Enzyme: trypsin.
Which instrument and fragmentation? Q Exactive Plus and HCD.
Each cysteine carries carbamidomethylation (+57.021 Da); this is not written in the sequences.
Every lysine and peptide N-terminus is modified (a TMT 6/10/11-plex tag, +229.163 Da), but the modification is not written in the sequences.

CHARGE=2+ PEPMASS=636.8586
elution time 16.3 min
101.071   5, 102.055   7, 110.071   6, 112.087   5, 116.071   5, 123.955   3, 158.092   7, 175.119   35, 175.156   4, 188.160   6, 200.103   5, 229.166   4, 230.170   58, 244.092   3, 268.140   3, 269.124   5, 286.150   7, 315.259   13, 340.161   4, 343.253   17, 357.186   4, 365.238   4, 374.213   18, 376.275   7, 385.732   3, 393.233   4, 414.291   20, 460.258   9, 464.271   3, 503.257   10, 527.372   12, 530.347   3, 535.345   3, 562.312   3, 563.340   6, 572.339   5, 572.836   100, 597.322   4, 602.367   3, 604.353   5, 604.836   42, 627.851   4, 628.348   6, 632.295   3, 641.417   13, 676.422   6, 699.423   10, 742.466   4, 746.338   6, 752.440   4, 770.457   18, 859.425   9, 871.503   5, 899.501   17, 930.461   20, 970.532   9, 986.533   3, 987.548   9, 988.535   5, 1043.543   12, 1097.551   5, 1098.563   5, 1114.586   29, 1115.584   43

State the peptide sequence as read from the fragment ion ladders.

The precursor ion at m/z 636.8586 carries charge 2+, so its neutral mass is 1271.703 Da.

y ladder from the C-terminus, baseline water + proton = 19.018:
y1 175.119: +156.101 = R
y3 374.213: +199.094 = perhaps A + Q (order unknown)
y4 503.257: +129.044 = E
y5 632.295: +129.038 = E
y6 746.338: +114.043 = N
y7 859.425: +113.087 = L/I
y8 930.461: +71.036 = A
Taking the last y ion from MH+ leaves 342.25 = L/I with the terminal +229.16

b-ion series, N-terminus onward, starting at 1.007 (a proton):
b1 343.253: +342.246 = L/I with the terminal +229.16
b2 414.291: +71.038 = A
b3 527.372: +113.081 = L/I
b4 641.417: +114.045 = N
b5 770.457: +129.040 = E
b6 899.501: +129.044 = E
b7 970.532: +71.031 = A
Last b -> MH+ - H2O (whole peptide): 284.17 = perhaps Q + R (order unknown)

Given the precursor mass, the b ion at 970.532 and the y ion at 175.119 break bonds that are 128.07 apart: Q

Match = LALNEEAQR, mass (calc.) = 1271.704 Da. Note that the steps do not separate L from I.

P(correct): 99%
Explained peaks: 230.170 (cleaved tag), 175.119 (y1), 930.461 (y8), 414.291 (b2), 374.213 (y3), 770.457 (b5), 899.501 (b6), 343.253 (b1), 315.259 (a1), 641.417 (b4), 527.372 (b3), 503.257 (y4), 859.425 (y7), 970.532 (b7), 158.092 (y1-NH3), 102.055 (imm. E), 286.150 (y2-NH3), 746.338 (y6), 628.348 (precursor-NH3 2+), 871.503 (a6), 101.071 (imm. Q), 112.087 (imm. R-NH3), 627.851 (precursor-H2O 2+), 357.186 (y3-NH3), 752.440 (b5-H2O), 742.466 (a5), 632.295 (y5)